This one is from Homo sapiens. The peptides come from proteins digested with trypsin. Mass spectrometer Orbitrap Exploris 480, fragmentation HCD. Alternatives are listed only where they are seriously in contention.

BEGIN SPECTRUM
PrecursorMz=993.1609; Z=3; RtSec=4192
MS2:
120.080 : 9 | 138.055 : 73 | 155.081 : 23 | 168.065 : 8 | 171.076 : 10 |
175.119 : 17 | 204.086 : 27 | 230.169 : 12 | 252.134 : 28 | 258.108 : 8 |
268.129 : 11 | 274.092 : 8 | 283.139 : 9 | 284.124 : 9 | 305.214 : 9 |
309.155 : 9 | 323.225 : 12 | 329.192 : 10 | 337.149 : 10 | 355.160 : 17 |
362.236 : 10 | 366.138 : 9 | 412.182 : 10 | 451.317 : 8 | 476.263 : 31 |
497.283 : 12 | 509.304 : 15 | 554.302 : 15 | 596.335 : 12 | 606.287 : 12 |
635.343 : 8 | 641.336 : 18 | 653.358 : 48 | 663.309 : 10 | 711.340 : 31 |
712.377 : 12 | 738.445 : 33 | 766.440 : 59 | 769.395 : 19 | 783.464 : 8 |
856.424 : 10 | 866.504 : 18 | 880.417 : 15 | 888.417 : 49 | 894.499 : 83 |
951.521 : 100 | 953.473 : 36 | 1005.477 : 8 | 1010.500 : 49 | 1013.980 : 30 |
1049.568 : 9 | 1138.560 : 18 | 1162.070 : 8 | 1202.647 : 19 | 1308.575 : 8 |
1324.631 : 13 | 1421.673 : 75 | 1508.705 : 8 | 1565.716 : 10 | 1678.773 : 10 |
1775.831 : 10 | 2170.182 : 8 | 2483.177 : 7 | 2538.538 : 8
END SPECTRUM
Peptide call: [TMTpro]-GFSGLQGPPGPP[Oxidation]GSPGEQGPSGASGPAGPR, probability 85%
Mods: a TMTpro tag on the N-terminus and oxidation on P12
Formula: C122[13C]7H198N36[15N]2O43
Theoretical neutral mass: 2976.4651 Da
Explained intensity: 77%
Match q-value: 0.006
Source protein: Collagen alpha-1(I) chain (COL1A1, P02452)
Location: 1112-1141
Organism: Homo sapiens
Precursor neutral mass: 2976.461 Da
Interpreted peaks:
175.119 → y1
329.192 → y3
497.283 → y5
554.302 → y6
641.336 → y7
712.377 → y8
769.395 → y9
856.424 → y10
953.473 → y11
1010.500 → y12
1138.560 → y13
1324.631 → y15
1421.673 → y16
711.340 → y16++
1508.705 → y17
1565.716 → y18
1678.773 → y19
1775.831 → y20
888.417 → y20++
1013.980 → y23++
362.236 → b1
509.304 → b2
596.335 → b3
653.358 → b4
766.440 → b5
894.499 → b6
951.521 → b7
1202.647 → b10
635.343 → b4-H2O
738.445 → a5
866.504 → a6
155.081 → internal GP
171.076 → internal P[Oxidation]G
252.134 → internal GPP
258.108 → internal EQ
268.129 → internal GPP[Oxidation]
283.139 → internal QGP
284.124 → internal PGE
309.155 → internal GPPG
355.160 → internal PP[Oxidation]GS
412.182 → internal PGEQ
120.080 → imm(F)
305.214 → tag ion